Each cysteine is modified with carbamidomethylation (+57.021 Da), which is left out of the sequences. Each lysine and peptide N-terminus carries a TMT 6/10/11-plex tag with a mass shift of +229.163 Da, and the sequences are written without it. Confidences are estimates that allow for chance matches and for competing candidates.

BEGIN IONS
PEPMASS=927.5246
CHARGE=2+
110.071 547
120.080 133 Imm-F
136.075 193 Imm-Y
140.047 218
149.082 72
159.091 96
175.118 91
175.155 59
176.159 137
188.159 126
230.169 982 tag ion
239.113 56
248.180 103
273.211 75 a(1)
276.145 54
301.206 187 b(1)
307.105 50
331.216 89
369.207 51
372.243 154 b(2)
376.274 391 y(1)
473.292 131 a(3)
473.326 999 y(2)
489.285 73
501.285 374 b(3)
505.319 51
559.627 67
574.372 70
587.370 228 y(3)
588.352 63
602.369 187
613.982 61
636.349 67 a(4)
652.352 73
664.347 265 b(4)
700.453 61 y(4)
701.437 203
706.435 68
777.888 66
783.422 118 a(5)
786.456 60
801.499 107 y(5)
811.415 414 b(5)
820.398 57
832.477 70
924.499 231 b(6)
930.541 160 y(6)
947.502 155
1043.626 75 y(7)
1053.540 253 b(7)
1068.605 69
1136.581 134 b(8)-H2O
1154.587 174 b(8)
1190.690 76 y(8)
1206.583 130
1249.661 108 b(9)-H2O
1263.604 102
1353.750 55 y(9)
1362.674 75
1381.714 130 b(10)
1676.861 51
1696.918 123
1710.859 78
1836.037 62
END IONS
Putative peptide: AAEYFIETINPK - confident, 99%
Mods: only the fixed ones
Molecular formula: C81[13C]8H138N16[15N]2O24
Bond coverage: 11 of 11
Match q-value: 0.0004
Source protein: PLAT domain-containing protein (NEMVEDRAFT_v1g209600, A7SB80)
Protein's organism: Nematostella vectensis
Measured neutral mass: 1853.035 Da

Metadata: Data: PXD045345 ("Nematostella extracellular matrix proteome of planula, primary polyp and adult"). The specimen is from Nematostella vectensis. Sample details: material: decellularized mesoglea (extracellular matrix). Proteins were cut into peptides with trypsin. Instrument used: Q Exactive.